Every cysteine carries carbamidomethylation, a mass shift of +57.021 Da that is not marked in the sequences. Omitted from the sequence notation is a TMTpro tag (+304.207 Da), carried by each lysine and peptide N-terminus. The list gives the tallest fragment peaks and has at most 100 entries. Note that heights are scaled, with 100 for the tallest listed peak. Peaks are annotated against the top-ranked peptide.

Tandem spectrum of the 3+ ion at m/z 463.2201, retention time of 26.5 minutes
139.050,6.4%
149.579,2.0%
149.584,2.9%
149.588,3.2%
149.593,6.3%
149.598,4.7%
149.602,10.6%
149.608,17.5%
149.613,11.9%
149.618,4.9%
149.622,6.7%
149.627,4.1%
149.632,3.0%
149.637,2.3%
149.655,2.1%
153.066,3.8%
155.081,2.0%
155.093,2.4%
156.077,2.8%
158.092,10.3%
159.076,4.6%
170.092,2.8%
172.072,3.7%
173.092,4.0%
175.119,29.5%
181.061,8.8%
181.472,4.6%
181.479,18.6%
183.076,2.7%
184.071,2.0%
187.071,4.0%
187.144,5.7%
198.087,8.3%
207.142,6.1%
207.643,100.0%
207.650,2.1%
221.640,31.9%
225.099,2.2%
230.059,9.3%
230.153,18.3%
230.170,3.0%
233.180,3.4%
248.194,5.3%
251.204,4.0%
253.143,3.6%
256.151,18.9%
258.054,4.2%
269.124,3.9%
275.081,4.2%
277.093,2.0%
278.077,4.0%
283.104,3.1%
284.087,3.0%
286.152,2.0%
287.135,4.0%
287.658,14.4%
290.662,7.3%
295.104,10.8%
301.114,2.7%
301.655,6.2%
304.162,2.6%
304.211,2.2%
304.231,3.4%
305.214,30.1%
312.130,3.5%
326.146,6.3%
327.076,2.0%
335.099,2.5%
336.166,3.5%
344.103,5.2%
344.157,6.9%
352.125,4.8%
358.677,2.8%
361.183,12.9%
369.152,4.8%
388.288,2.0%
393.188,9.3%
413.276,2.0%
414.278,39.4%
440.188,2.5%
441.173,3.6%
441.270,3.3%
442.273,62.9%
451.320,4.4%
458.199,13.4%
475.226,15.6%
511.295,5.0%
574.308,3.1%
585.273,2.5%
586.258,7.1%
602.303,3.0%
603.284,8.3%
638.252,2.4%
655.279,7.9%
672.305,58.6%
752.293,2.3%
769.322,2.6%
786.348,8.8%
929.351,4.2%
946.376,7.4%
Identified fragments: int(NS[-18.0106]-CO) 156.077, y1-NH3 158.092, int(GE-CO) 159.076, int(S[-18.0106]Q-CO) 170.092, int(NG) 172.072, y1 175.119, int(NS[-18.0106]) 184.071, int(GE) 187.071, int(S[-18.0106]Q) 198.087, b1²⁺ 221.640, int(CN) 275.081, int(NGE-H2O) 283.104, y2-H2O 286.152, y2-NH3 287.135, int(NGE) 301.114, b2²⁺ 301.655, y2 304.162, tag ion 305.214, int(NS[-18.0106]Q) 312.130, int(CNS[-18.0106]) 344.103, y3-NH3 344.157, b3²⁺ 358.677, y3 361.183, int(S[-18.0106]QNG) 369.152, b4²⁺ 393.188, a1 414.278, b1 442.273, y4-NH3 458.199, y4 475.226, a2 574.308, y5-H2O 585.273, y5-NH3 586.258, b2 602.303, y5 603.284, y6-NH3 655.279, y6 672.305, y7-NH3 769.322, y7 786.348, y8-NH3 929.351, y8 946.376
Rank 1: HCNS[-18.0106]QNGER
Certainty: 0.90
PTMs: dehydration on S4; Mass error: +0.1 ppm; Neutral mass: 1386.638 Da; Order taken from the database: none

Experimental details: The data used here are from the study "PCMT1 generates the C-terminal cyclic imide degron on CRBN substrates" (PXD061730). Organisms in this study: Homo sapiens and Mus musculus. Sample conditions: run type: fraction series; material: hippocampus; tmt channels: wild type and Crbn knockout mice (4 each); fraction: 7. The proteins had been digested by trypsin. Spectra were recorded on Orbitrap Eclipse using HCD fragmentation.